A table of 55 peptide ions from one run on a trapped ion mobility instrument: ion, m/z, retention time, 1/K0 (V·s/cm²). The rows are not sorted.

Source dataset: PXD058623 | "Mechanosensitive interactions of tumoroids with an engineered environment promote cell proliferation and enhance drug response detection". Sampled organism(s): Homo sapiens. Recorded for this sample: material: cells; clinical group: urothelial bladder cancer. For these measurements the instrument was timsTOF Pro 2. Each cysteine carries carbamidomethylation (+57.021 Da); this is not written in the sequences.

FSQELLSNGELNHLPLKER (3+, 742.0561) RT 27.9 min; 1/K0 = 0.939
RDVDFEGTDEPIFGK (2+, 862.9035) RT 26.0 min; 1/K0 = 1.040
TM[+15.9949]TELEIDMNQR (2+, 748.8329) RT 22.6 min; 1/K0 = 0.958
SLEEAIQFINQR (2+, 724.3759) RT 35.2 min; 1/K0 = 0.984
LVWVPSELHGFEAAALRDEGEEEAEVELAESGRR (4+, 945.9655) RT 38.5 min; 1/K0 = 1.119
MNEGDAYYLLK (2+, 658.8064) RT 28.2 min; 1/K0 = 0.960
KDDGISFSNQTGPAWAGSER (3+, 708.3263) RT 23.5 min; 1/K0 = 0.850
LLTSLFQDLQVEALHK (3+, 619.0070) RT 40.4 min; 1/K0 = 0.846
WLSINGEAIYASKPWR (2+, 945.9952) RT 33.5 min; 1/K0 = 1.187
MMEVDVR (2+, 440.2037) RT 17.3 min; 1/K0 = 0.788
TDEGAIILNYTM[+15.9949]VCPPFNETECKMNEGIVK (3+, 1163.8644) RT 35.9 min; 1/K0 = 1.131
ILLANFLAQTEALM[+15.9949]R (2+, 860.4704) RT 42.1 min; 1/K0 = 1.065
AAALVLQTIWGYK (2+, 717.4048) RT 39.9 min; 1/K0 = 1.000
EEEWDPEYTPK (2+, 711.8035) RT 21.6 min; 1/K0 = 0.971
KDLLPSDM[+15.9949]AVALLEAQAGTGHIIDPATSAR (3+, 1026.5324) RT 36.7 min; 1/K0 = 1.168
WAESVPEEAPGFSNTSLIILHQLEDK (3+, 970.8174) RT 41.0 min; 1/K0 = 1.009
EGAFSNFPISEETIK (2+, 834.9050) RT 32.8 min; 1/K0 = 1.035
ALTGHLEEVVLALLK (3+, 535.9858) RT 42.3 min; 1/K0 = 0.817
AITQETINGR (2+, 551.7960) RT 11.5 min; 1/K0 = 0.824
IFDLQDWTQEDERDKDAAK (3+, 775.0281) RT 28.4 min; 1/K0 = 0.959
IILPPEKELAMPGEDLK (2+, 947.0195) RT 31.2 min; 1/K0 = 1.121
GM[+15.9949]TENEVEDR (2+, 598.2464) RT 6.6 min; 1/K0 = 0.858
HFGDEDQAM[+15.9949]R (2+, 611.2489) RT 6.7 min; 1/K0 = 0.853
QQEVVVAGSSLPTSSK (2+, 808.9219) RT 19.0 min; 1/K0 = 1.011
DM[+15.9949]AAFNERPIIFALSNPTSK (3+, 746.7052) RT 35.9 min; 1/K0 = 0.877
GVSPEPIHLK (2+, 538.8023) RT 16.0 min; 1/K0 = 0.853
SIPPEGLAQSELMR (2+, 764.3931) RT 28.4 min; 1/K0 = 1.005
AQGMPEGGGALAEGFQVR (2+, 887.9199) RT 28.2 min; 1/K0 = 1.055
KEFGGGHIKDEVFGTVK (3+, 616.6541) RT 18.8 min; 1/K0 = 0.832
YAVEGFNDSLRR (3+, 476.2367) RT 19.8 min; 1/K0 = 0.761
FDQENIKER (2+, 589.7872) RT 9.0 min; 1/K0 = 0.897
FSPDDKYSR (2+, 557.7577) RT 9.1 min; 1/K0 = 0.829
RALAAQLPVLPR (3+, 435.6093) RT 26.4 min; 1/K0 = 0.757
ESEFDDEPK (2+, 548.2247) RT 11.1 min; 1/K0 = 0.848
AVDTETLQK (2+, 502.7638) RT 9.9 min; 1/K0 = 0.800
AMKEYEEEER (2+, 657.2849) RT 7.6 min; 1/K0 = 0.931
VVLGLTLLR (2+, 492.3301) RT 37.1 min; 1/K0 = 0.831
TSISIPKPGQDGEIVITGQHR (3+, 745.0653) RT 24.2 min; 1/K0 = 0.977
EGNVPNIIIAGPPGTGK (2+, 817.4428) RT 29.0 min; 1/K0 = 1.064
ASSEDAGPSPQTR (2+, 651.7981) RT 6.3 min; 1/K0 = 0.869
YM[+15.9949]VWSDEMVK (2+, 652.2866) RT 25.9 min; 1/K0 = 0.920
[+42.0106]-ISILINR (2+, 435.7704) RT 26.7 min; 1/K0 = 0.770
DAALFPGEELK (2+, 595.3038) RT 29.0 min; 1/K0 = 0.892
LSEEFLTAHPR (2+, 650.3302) RT 20.0 min; 1/K0 = 0.946
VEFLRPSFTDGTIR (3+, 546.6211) RT 28.7 min; 1/K0 = 0.799
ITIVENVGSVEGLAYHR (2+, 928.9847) RT 30.5 min; 1/K0 = 1.138
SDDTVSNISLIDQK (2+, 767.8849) RT 24.9 min; 1/K0 = 0.990
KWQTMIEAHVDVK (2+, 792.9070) RT 22.4 min; 1/K0 = 1.015
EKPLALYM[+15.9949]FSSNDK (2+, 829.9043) RT 24.0 min; 1/K0 = 1.014
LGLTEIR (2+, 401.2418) RT 21.8 min; 1/K0 = 0.758
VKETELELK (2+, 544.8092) RT 13.4 min; 1/K0 = 0.848
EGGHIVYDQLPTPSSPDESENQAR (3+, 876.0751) RT 22.3 min; 1/K0 = 0.916
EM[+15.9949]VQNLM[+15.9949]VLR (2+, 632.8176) RT 22.2 min; 1/K0 = 0.898
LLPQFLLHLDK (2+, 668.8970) RT 36.4 min; 1/K0 = 0.987
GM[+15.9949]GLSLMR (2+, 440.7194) RT 20.4 min; 1/K0 = 0.765